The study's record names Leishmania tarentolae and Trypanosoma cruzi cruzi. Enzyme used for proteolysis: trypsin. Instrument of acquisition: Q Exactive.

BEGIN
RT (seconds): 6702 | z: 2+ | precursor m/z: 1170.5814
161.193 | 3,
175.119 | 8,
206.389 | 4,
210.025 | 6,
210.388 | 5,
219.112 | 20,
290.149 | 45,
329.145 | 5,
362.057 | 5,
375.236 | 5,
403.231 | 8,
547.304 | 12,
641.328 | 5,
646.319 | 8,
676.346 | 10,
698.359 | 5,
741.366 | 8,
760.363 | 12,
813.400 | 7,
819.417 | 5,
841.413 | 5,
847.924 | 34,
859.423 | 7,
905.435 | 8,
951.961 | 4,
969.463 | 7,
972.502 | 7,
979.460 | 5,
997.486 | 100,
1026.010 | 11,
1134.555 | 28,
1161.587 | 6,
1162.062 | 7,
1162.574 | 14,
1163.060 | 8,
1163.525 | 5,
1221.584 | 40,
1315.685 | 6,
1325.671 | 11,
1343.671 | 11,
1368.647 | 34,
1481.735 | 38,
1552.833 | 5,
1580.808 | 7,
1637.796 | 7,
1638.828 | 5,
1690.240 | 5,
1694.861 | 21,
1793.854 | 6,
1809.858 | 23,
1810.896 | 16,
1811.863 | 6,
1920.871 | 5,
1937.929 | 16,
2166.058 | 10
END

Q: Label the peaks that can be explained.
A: 175.119 is y_1; 219.112 is b_2; 290.149 is b_3; 329.145 is int DGGV; 375.236 is a_4; 403.231 is b_4; 547.304 is y_4; 646.319 is b_6; 676.346 is y_5; 741.366 is y_12 2+; 760.363 is b_8; 813.400 is y_6; 819.417 is y_14 2+; 841.413 is b_9-H2O; 847.924 is y_15 2+; 859.423 is b_9; 905.435 is y_16 2+; 969.463 is y_17 2+; 972.502 is b_10; 979.460 is y_8-H2O; 997.486 is y_8; 1026.010 is y_18 2+; 1134.555 is y_9; 1161.587 is precursor-H2O 2+; 1162.062 is precursor-NH3 2+; 1162.574 is precursor-NH3 2+ 13C; 1221.584 is y_10; 1315.685 is a_13; 1325.671 is b_13-H2O; 1343.671 is b_13; 1368.647 is y_11; 1481.735 is y_12; 1580.808 is y_13; 1637.796 is y_14; 1694.861 is y_15; 1793.854 is b_17; 1809.858 is y_16; 1920.871 is y_17-NH3; 1937.929 is y_17; 2166.058 is b_20

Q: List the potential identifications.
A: AFALQDGGVLFSHPSHEQIMR, near certain, 99%